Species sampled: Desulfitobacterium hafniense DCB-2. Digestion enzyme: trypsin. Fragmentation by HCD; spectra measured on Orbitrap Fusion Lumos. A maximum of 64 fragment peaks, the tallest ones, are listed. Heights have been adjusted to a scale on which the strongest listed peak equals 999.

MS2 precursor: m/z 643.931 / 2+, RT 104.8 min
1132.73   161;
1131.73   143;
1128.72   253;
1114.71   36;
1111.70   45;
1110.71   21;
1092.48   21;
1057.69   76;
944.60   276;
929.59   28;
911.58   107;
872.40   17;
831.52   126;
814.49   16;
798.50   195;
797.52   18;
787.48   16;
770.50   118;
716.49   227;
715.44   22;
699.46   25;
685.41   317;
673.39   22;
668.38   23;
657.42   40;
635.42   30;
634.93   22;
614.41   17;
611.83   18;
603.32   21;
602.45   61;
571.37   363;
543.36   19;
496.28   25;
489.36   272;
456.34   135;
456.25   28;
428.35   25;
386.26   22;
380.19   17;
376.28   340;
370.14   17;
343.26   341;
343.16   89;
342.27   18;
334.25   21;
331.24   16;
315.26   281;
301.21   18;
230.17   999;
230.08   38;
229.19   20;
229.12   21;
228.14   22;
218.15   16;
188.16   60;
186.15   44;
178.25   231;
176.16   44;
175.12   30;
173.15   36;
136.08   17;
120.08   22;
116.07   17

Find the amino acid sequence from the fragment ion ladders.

In neutral form, the 2+ precursor at m/z 643.931 has a mass of 1285.847 Da.

y series from the C-terminal end, starting value H2O + H+ (19.018):
y1 376.28: +357.26 = K(+229.16)
y2 489.36: +113.08 = L/I
y3 602.45: +113.09 = L/I
y4 716.49: +114.04 = N
y5 831.52: +115.03 = D
y6 944.60: +113.08 = L/I
Taking the last y ion from MH+ leaves 342.25 = L/I with the terminal +229.16

b series read N-terminus first; origin at a proton (1.007):
b1 343.26: +342.25 = L/I with the terminal +229.16
b2 456.34: +113.08 = L/I
b3 571.37: +115.03 = D
b4 685.41: +114.04 = N
b5 798.50: +113.09 = L/I
b6 911.58: +113.08 = L/I
From the final b ion to the full peptide (MH+, water subtracted): 357.26 = K(+229.16)

The matching sequence is (tmt)-ILDNILK(tmt), which has a calculated mass of 1285.838 Da. The steps do not tell L from I, so the letters chosen there are not shown by the ladders.

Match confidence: firm
Annotated peaks:
376.28  y1+
489.36  y2+
602.45  y3+
716.49  y4+
831.52  y5+
944.60  y6+
343.26  b1+
456.34  b2+
571.37  b3+
685.41  b4+
798.50  b5+
911.58  b6+
699.46  y4-NH3+
814.49  y5-NH3+
668.38  b4-NH3+
315.26  a1+
428.35  a2+
657.42  a4+
770.50  a5+
634.93  precursor-H2O++
635.42  precursor-NH3++
228.14  int NI
229.12  int LD
230.08  int DN
343.16  int LDN
456.25  int LDNI
230.17  intact tag